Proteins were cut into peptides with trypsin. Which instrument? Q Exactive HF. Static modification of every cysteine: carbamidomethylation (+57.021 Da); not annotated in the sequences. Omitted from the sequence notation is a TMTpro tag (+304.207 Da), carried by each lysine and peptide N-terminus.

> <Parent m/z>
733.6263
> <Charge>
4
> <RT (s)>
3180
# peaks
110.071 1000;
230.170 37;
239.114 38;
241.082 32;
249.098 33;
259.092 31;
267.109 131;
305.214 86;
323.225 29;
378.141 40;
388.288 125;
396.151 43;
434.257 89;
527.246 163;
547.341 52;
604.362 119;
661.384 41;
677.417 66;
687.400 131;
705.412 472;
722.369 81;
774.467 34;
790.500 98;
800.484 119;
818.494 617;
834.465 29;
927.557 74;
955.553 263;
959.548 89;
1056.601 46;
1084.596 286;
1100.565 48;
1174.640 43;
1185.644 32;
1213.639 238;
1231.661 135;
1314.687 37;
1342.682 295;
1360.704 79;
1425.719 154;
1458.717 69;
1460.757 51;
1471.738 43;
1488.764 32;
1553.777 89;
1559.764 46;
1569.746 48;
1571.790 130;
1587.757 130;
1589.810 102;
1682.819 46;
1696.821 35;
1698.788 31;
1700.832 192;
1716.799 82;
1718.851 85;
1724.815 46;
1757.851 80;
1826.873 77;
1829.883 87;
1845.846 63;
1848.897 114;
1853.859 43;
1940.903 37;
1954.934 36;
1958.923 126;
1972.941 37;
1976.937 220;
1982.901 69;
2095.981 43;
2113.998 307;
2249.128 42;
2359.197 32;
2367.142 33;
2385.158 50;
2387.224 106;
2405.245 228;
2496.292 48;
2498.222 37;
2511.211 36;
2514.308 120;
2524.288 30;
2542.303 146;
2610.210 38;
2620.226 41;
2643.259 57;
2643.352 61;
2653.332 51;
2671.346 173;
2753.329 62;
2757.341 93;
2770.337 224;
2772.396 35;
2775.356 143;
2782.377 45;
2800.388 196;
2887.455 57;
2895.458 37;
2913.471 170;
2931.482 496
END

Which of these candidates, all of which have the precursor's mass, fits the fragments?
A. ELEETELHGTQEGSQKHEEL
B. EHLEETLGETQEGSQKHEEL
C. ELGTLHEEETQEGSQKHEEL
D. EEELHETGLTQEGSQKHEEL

The answer is C. How many b and y ions match? 21 for A, 21 for B, 30 for C and 19 for D.

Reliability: 0.99
Peak identities:
527.246 → y4
959.548 → y5
1174.640 → y7
1231.661 → y8
1360.704 → y9
1488.764 → y10
1589.810 → y11
1718.851 → y12
1976.937 → y14
2113.998 → y15
2385.158 → y18
2498.222 → y19
434.257 → b1
547.341 → b2
604.362 → b3
705.412 → b4
818.494 → b5
955.553 → b6
1084.596 → b7
1213.639 → b8
1342.682 → b9
722.369 → b10++
1571.790 → b11
1700.832 → b12
1757.851 → b13
1972.941 → b15
2405.245 → b16
2542.303 → b17
2671.346 → b18
2800.388 → b19
1471.738 → y10-NH3
1829.883 → y13-H2O
1958.923 → y14-H2O
2095.981 → y15-H2O
2367.142 → y18-H2O
687.400 → b4-H2O
800.484 → b5-H2O
1425.719 → b10-H2O
1553.777 → b11-H2O
1682.819 → b12-H2O
1826.873 → b14-H2O
1954.934 → b15-H2O
2387.224 → b16-H2O
2524.288 → b17-H2O
2653.332 → b18-H2O
2782.377 → b19-H2O
677.417 → a4
790.500 → a5
927.557 → a6
1056.601 → a7
1185.644 → a8
1314.687 → a9
2514.308 → a17
2643.352 → a18
2772.396 → a19
2931.482 → parent
239.114 → int(HE-CO)
241.082 → int(EE-H2O)
249.098 → int(HE-H2O)
259.092 → int(EE)
267.109 → int(HE)
378.141 → int(HEE-H2O)
396.151 → int(HEE)
110.071 → immonium H
305.214 → tag ion